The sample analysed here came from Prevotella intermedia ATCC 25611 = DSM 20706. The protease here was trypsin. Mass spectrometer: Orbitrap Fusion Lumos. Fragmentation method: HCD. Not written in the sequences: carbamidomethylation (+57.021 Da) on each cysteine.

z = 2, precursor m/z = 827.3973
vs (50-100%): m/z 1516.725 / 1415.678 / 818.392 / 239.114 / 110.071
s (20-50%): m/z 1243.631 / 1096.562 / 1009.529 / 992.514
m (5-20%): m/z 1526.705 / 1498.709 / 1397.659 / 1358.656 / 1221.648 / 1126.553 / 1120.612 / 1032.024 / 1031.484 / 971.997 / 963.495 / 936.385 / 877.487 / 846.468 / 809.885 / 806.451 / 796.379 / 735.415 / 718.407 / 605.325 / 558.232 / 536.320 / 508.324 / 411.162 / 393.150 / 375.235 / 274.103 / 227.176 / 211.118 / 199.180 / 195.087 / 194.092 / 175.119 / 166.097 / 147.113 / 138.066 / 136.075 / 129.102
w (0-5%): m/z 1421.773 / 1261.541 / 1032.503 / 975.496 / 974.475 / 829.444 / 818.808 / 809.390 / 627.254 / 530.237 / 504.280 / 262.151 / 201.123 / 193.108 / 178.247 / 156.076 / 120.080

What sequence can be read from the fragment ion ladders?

Precursor at m/z 827.3973 and 2+, hence neutral mass 1652.780 Da.

y ladder, starting at 19.018 for water plus a proton, read from the C-terminus:
y1 175.119: +156.101 = R
y2 262.151: +87.032 = S
y3 375.235: +113.084 = L/I
y4 504.280: +129.045 = E
y5 605.325: +101.045 = T
y6 718.407: +113.082 = L/I
y7 846.468: +128.061 = Q
y8 1009.529: +163.061 = Y
y9 1096.562: +87.033 = S
y10 1243.631: +147.069 = F
y11 1358.656: +115.025 = D
y12 1415.678: +57.022 = G
y13 1516.725: +101.047 = T
From the last y ion to the intact peptide (MH+): 137.06 = H

Start at 1.007 (a proton) and follow the b series from the N-terminus:
b2 239.114: +238.107 = a gap, perhaps H + T
b4 411.162: +172.048 = a gap, perhaps D + G
b5 558.232: +147.070 = F
b 936.385: +378.153 = a stretch that the mass alone does not identify

Sequence matched: HTGDFSYQITEISR (theoretical mass 1652.779 Da). Caveat: nothing in these steps tells L from I.

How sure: confident, 99%
Peaks accounted for: 1415.68 y12, 110.07 imm H, 818.39 parent-H2O(2+), 239.11 b2, 1516.73 y13, 1243.63 y10, 1096.56 y9, 1009.53 y8, 175.12 y1, 846.47 y7, 605.33 y5, 1358.66 y11, 411.16 b4, 375.24 y3, 718.41 y6, 393.15 b4-H2O, 211.12 a2, 936.39 b8, 136.08 imm Y, 1498.71 y13-H2O, 1397.66 y12-H2O, 274.10 int(TGD), 558.23 b5, 627.25 b6-H2O, 201.12 int(IS), 504.28 y4, 1261.54 b11-H2O, 530.24 a5, 120.08 imm F, 829.44 y7-NH3, 262.15 y2